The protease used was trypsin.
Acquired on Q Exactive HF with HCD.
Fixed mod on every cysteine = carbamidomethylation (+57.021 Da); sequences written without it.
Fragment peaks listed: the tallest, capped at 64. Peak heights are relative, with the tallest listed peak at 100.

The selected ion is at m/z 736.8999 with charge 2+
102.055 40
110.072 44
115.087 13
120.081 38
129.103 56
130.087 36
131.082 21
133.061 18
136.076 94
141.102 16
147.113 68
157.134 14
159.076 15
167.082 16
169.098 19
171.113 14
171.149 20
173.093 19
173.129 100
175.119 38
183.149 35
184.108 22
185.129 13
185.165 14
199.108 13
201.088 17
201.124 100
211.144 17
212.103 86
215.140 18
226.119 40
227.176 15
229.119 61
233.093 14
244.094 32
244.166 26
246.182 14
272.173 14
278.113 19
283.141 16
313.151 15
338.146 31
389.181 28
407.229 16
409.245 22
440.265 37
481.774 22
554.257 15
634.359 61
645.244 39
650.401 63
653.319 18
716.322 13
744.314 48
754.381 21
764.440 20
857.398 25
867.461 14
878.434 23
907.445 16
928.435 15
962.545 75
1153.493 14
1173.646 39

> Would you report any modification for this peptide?
No, none.

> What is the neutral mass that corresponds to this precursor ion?
Neutral mass: 1471.785 Da; formula: (m/z − 1.00728) × 2.

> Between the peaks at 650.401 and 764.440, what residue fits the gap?
That is a gap of 114.039, so it matches asparagine (N) (residue mass 114.043).

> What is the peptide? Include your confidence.
DLAPNPTNPLPAPR [confident, 99%]

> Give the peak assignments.
201.124 a2, 962.545 y9, 650.401 y6, 229.119 b2, 1173.646 y11, 175.119 y1, 440.265 y4, 481.774 y9 2+, 764.440 y7, 283.141 int(APN), 313.151 int(NPT), 272.173 y2

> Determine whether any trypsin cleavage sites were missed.
None present.